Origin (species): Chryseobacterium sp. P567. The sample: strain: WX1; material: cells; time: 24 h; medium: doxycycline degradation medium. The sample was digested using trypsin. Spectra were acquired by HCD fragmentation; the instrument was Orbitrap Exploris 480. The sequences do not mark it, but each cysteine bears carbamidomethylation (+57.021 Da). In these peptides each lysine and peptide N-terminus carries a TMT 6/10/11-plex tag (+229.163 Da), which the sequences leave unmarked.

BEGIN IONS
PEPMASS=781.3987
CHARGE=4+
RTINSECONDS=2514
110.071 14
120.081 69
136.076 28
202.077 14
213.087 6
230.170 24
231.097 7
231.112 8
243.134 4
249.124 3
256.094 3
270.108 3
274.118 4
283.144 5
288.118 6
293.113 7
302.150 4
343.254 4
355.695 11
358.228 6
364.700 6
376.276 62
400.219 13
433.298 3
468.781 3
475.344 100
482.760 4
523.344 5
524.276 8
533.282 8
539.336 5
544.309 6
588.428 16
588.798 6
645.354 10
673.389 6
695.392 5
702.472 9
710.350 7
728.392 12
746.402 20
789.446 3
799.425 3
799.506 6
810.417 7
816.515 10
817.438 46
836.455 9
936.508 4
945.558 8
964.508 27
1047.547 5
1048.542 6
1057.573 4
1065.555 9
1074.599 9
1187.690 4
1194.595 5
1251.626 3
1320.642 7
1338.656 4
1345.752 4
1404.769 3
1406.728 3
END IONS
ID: QWTTAFTEGSFYEGTLEENNIVK 99%
Chemical formula: C136[13C]8H214N30[15N]2O45
Calculated monoisotopic mass: 3121.5650 Da
Intensity explained: 78%
Bond coverage: 19 of 22
Protein match: SRPBCC domain-containing protein (EU348_09795, A0A411DM68)
Fragment ions: y1 +K = 376.276, y2 +V = 475.344, y3 +I = 588.428, y4 +N = 702.472, y5 +N = 816.515, y6 +E = 945.558, y7 +E = 1074.599, y8 +L = 1187.690, y10 +GT = 1345.752, b1 +Q = 358.228, b2 +W = 544.309, b3 +T = 645.354, b4 +T = 746.402, b5 +A = 817.438, b6 +F = 964.508, b7 +T = 1065.555, b8 +E = 1194.595, b9 +G = 1251.626, b10 +S = 1338.656, y7-NH3 = 1057.573, b4-H2O = 728.392, b5-H2O = 799.425, b7-H2O = 1047.547, b10-H2O = 1320.642, a5 = 789.446, a6 = 936.508, TE-H2O internal = 213.087, TE internal = 231.097, FT-H2O internal = 231.112, LE internal = 243.134, FT internal = 249.124, TEG-H2O internal = 270.108, TEG internal = 288.118, YE internal = 293.113, immonium F = 120.081, immonium Y = 136.076, tag ion = 230.170, b7-H2O+i = 1048.542